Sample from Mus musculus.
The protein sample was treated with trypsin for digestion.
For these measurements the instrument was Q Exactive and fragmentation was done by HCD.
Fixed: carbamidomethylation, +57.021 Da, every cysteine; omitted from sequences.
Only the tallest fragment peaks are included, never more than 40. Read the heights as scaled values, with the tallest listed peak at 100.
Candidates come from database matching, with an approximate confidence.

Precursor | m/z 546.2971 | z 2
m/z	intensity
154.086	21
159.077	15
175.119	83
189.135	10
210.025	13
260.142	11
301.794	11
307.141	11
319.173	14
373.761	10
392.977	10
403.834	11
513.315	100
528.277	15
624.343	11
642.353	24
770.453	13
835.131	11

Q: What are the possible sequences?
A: TGYKEPGIAR
Match confidence: almost certain
Could also be: none found

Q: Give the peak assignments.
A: 159.077 [b2], 175.119 [y1], 513.315 [y5], 624.343 [y6-H2O], 642.353 [y6], 770.453 [y7]

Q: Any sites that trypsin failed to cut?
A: n = 1; after K4.

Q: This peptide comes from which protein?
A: Slit homolog 1 protein (Slit1, Q80TR4), residues 883 to 892.

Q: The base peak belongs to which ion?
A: The peak at m/z 513.315 is assigned to y5, which represents the last 5 residues (PGIAR), charge 1+.

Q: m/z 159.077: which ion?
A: The peak at m/z 159.077 is the ion b2, which here means the first 2 residues (TG), charge 1+.